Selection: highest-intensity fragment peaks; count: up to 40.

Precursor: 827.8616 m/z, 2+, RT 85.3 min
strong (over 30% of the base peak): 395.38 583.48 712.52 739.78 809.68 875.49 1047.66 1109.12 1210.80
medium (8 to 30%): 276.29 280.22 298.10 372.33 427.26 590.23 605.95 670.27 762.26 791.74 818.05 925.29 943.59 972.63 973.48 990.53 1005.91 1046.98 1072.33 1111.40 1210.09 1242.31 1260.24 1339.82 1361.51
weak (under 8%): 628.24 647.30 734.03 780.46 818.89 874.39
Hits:
- EWEYGDYEGMLTR[+6.0201] (confidence 99%)
Modified residues: a heavy SILAC label on R13 | Formula: C67[13C]6H101N17O25S | Monoisotopic mass: 1653.7077 Da | Precursor mass error: +0.6 ppm | Share of listed intensity explained: 58% | Backbone bonds with an ion: 8 of 12 | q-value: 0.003 | Source protein: Sedoheptulose 1,7-bisphosphatase (SHB17, P36136) | Taxon: Saccharomyces cerevisiae | Neutral mass: 1653.709 Da | Order taken from the database: E1-W2, G9-M10, L11-R13
Assignments:
- y9, 1047.66
- y10, 1210.80
- y5, 583.48
- y6, 712.52
- y7, 875.49
- y3, 395.38
- b3-18, 427.26
- y8, 990.53
- y11, 1339.82
- y8-18, 972.63
- b6-18, 762.26
- b2-18, 298.10
- b7, 943.59
- b7-18, 925.29
- b4-18, 590.23
- y10^2, 605.95
- b8, 1072.33
- b9-18, 1111.40
- y8-18+i, 973.48
- b6, 780.46
- b5-18, 647.30

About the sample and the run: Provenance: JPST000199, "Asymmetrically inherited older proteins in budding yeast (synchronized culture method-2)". The material is from Saccharomyces cerevisiae. The study seeks yeast proteins whose older copies are preferentially retained by mother cells at division, which may contribute to replicative aging. Virgin G1 cells were grown through one synchronized cycle while newly synthesized proteins were labelled with stable-isotope amino acids; mother and daughter cells were then separated and their proteomes analysed in three datasets, each fractionated. Recorded for this sample: run type: fraction series; material: mother cells; time: one synchronized cell cycle from virgin G1 cells; fraction: 2. Protease used: trypsin. Acquired on LTQ Orbitrap. Fragment m/z values are accurate only to about 0.5.